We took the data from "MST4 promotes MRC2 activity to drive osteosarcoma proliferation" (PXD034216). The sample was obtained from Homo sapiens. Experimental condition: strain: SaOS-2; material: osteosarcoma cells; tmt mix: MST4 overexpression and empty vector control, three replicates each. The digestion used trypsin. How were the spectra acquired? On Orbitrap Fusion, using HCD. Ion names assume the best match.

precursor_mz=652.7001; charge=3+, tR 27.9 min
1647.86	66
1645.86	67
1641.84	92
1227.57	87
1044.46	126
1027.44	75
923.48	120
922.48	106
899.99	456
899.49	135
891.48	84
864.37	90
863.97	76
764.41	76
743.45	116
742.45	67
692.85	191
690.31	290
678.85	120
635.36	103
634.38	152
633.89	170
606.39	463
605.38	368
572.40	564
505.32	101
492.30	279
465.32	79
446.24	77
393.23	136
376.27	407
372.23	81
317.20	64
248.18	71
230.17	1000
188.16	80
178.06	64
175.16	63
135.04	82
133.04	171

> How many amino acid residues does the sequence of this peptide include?
The peptide has 11 residues.

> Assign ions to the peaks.
tag ion: 230.17
b1: 317.20
y1: 376.27
b2: 446.24
y3: 572.40
y7++: 633.89
b4: 690.31
b8++: 692.85
b6: 864.37
b7: 1027.44

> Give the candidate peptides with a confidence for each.
[TMT6plex]-SEEDSSYK[TMT6plex]PVK[TMT6plex], 0.99

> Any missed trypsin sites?
None were missed.